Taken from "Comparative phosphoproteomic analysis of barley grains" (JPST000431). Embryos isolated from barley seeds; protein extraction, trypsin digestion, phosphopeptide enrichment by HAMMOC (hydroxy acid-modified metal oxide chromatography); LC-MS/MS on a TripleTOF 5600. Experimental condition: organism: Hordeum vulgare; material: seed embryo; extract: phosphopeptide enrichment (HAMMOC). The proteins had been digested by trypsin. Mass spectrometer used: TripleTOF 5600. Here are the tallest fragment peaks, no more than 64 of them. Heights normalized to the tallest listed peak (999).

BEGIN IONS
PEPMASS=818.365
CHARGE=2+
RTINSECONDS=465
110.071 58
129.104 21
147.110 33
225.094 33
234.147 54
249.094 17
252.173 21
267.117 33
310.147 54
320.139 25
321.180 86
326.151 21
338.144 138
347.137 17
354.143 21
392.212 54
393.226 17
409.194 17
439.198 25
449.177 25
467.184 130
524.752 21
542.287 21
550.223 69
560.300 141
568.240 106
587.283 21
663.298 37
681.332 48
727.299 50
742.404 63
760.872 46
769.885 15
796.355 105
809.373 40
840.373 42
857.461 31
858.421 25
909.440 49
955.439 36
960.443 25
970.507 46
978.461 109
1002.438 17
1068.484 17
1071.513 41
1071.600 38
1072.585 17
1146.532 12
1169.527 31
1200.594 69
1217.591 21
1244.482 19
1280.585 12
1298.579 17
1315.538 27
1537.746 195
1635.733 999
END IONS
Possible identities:
- (ac)-ASHETLDLS(ph)PAASSK, very strong
Modified residues: acetylation on the N-terminus and phosphorylation on S9 | Theoretical neutral mass: 1634.7189 Da | Matched intensity: 50% | Precursor neutral mass: 1634.715 Da
Fragment annotation: 110.071 [immonium H], 147.110 [y1], 234.147 [y2], 310.147 [a3], 320.139 [b3-H2O], 321.180 [y3], 338.144 [b3], 392.212 [y4], 449.177 [b4-H2O], 467.184 [b4], 542.287 [y6-H2O], 550.223 [b5-H2O], 560.300 [y6], 568.240 [b5], 663.298 [b6-H2O], 681.332 [b6], 727.299 [y7], 742.404 [y8-H3PO4], 796.355 [b7], 809.373 [parent-H2O++], 840.373 [y8], 909.440 [b8], 970.507 [y10-H3PO4], 978.461 [b9-H3PO4], 1068.484 [y10], 1146.532 [b11-H3PO4], 1169.527 [y11], 1200.594 [y12-H3PO4], 1217.591 [b12-H3PO4], 1280.585 [y12-H2O], 1298.579 [y12], 1315.538 [b12]